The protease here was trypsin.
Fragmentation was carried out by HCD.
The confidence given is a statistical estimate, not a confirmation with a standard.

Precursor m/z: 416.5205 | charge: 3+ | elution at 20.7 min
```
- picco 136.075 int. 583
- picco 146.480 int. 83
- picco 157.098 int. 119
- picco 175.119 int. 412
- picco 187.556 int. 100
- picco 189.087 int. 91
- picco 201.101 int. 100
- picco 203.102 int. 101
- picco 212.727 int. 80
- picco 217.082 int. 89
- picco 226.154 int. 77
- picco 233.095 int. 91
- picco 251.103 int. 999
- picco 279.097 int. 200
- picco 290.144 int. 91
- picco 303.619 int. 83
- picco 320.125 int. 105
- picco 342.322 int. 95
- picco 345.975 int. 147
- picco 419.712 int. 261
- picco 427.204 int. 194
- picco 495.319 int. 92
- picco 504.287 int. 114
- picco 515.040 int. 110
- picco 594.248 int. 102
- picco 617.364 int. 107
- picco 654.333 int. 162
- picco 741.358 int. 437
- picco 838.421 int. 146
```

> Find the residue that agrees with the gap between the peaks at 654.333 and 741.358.
For a gap of 87.025, the match is serine (S), with residue mass 87.032.

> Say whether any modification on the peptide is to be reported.
No modifications to list.

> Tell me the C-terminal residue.
Arginine, written R.

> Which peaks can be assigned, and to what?
mz,ion
136.08,Y immonium
175.12,y1
251.10,a2
279.10,b2
290.14,y2
419.71,y7++
427.20,y3
654.33,y5
741.36,y6
838.42,y7

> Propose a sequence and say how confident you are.
DYMPSNLHDR
Assignment confidence: 0.99

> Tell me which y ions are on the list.
y1, y2, y3, y5, y6 and y7.

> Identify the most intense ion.
The peak at m/z 251.103 is a2: the first 2 residues (DY), charge 1+, minus CO.

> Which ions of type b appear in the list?
b2.